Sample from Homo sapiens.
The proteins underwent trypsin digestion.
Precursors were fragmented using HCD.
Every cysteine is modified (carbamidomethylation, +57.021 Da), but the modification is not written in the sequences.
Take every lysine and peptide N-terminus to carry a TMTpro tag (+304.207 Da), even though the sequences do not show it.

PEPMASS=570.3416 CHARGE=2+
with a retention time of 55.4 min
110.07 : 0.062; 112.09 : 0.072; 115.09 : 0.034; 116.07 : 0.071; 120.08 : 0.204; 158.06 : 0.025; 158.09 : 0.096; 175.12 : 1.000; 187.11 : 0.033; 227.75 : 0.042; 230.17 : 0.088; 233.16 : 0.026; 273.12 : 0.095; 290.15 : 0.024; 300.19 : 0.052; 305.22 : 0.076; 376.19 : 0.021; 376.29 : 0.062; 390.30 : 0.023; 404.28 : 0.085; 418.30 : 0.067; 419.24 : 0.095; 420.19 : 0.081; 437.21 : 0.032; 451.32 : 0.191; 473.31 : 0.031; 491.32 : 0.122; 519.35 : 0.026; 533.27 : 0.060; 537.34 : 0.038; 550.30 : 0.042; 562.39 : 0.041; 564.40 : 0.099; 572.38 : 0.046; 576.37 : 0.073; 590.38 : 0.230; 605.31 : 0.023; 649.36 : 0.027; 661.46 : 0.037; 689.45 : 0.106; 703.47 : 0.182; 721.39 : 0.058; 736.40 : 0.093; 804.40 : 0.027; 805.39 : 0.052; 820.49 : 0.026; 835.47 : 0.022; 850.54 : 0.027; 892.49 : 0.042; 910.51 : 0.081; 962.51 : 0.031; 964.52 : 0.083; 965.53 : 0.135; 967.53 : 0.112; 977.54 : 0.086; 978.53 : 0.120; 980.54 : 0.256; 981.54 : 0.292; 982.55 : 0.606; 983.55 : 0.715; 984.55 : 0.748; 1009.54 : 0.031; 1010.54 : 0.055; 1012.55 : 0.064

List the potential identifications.
VSVLFDR (99%)

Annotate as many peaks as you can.
112.09 is imm R-NH3 | 120.08 is imm F | 158.09 is y1-NH3+ | 175.12 is y1+ | 273.12 is y2-NH3+ | 290.15 is y2+ | 300.19 is internal SVL | 305.22 is whole tag | 376.19 is internal LFD | 376.29 is a1+ | 404.28 is b1+ | 420.19 is y3-NH3+ | 437.21 is y3+ | 473.31 is b2-H2O+ | 491.32 is b2+ | 533.27 is y4-NH3+ | 550.30 is y4+ | 562.39 is a3+ | 572.38 is b3-H2O+ | 590.38 is b3+ | 649.36 is y5+ | 703.47 is b4+ | 736.40 is y6+ | 850.54 is b5+

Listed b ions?
b1, b2, b3, b4 and b5.

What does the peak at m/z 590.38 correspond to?
The ion observed at m/z 590.38 is b3+. It represents the first 3 residues (VSV), charge 1+.

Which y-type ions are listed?
y1, y2, y3, y4, y5 and y6.